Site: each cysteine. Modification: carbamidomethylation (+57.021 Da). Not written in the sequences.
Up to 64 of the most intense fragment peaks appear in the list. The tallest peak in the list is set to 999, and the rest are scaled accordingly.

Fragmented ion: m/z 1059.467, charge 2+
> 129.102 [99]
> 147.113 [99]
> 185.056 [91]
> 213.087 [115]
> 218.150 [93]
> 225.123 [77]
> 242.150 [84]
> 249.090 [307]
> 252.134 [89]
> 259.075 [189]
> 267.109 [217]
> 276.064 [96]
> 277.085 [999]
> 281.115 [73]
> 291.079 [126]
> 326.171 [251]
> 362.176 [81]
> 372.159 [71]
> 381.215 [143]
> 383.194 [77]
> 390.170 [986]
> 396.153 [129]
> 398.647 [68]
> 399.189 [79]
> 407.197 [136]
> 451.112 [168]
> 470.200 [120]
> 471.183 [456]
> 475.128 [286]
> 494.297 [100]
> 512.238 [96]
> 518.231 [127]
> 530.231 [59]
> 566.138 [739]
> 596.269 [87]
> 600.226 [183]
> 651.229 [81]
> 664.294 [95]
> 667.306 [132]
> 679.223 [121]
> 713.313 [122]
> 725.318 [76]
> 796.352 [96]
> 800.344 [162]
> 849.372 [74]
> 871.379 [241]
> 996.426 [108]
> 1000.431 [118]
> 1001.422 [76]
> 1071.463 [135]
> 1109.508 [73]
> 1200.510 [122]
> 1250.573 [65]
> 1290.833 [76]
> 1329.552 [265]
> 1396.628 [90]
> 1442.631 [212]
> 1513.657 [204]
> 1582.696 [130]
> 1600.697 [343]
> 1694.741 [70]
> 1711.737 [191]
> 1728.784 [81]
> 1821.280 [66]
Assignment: M[+15.9949]ELQSALEEAEASLEHEEG
Estimated probability: 99%
Competing matches: none close
Monoisotopic mass: 2116.9107 Da | Share of listed intensity explained: 60% | Protein match: Myosin-7 (MYH7, P12883) | Position in protein: 1538-1556 | Species: Homo sapiens
Marked peaks:
> 129.102 [99] ?
> 147.113 [99] ?
> 185.056 [91] ?
> 213.087 [115] b2-CH4SO
> 218.150 [93] ?
> 225.123 [77] ?
> 242.150 [84] internal LQ
> 249.090 [307] a2
> 252.134 [89] ?
> 259.075 [189] b2-H2O
> 267.109 [217] internal EH
> 276.064 [96] ?
> 277.085 [999] b2
> 281.115 [73] ?
> 291.079 [126] ?
> 326.171 [251] b3-CH4SO
> 362.176 [81] a3
> 372.159 [71] b3-H2O
> 381.215 [143] ?
> 383.194 [77] ?
> 390.170 [986] b3
> 396.153 [129] internal EHE
> 398.647 [68] ?
> 399.189 [79] ?
> 407.197 [136] ?
> 451.112 [168] ?
> 470.200 [120] ?
> 471.183 [456] y4
> 475.128 [286] ?
> 494.297 [100] ?
> 512.238 [96] ?
> 518.231 [127] b4
> 530.231 [59] ?
> 566.138 [739] ?
> 596.269 [87] ?
> 600.226 [183] y5
> 651.229 [81] ?
> 664.294 [95] ?
> 667.306 [132] ?
> 679.223 [121] ?
> 713.313 [122] y6
> 725.318 [76] ?
> 796.352 [96] ?
> 800.344 [162] y7
> 849.372 [74] ?
> 871.379 [241] y8
> 996.426 [108] ?
> 1000.431 [118] y9
> 1001.422 [76] ?
> 1071.463 [135] y10
> 1109.508 [73] ?
> 1200.510 [122] y11
> 1250.573 [65] ?
> 1290.833 [76] ?
> 1329.552 [265] y12
> 1396.628 [90] ?
> 1442.631 [212] y13
> 1513.657 [204] y14
> 1582.696 [130] y15-H2O
> 1600.697 [343] y15
> 1694.741 [70] ?
> 1711.737 [191] y16-NH3
> 1728.784 [81] y16
> 1821.280 [66] ?

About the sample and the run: The sample derives from Homo sapiens. Sample conditions: clinical group: histologically normal; time: adult; material: heart; extract: basic reversed-phase peptide fractionation; method: basic reversed-phase fractionation, LTQ Orbitrap Elite; fraction: 12. The data were collected using HCD fragmentation.